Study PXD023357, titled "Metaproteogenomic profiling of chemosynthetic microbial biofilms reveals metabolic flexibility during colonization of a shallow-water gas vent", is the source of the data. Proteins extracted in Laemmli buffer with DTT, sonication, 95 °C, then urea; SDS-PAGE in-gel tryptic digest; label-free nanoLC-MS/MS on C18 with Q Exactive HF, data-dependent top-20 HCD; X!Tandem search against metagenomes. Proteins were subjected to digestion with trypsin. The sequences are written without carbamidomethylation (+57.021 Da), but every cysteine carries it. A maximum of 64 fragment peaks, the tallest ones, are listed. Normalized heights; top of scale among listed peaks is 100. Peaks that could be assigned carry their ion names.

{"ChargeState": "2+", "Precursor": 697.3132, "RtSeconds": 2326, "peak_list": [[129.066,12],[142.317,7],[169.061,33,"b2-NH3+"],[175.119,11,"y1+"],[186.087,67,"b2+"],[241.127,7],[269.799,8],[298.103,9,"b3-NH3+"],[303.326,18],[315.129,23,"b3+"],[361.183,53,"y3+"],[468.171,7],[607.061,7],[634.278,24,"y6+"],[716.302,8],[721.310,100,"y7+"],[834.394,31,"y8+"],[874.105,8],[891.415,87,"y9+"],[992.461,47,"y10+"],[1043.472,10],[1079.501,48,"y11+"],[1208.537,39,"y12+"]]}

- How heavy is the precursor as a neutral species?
  1392.612 Da, found by subtracting 1.00728 from the m/z and multiplying the difference by 2.

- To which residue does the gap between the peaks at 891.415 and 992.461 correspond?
  The spacing comes out at 101.046. That corresponds to threonine (T), residue mass 101.048.

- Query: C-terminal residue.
  The residue is arginine (R).

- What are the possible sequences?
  {"GQESTGISSADGER": "99%"}

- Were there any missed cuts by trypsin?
  Missed cleavages: none.

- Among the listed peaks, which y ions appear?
  y1, y3, y6, y7, y8, y9, y10, y11 and y12.

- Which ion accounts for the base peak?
  That's y7+ at m/z 721.310, in other words the last 7 residues (SSADGER), charge 1+.

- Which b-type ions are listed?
  b2 and b3.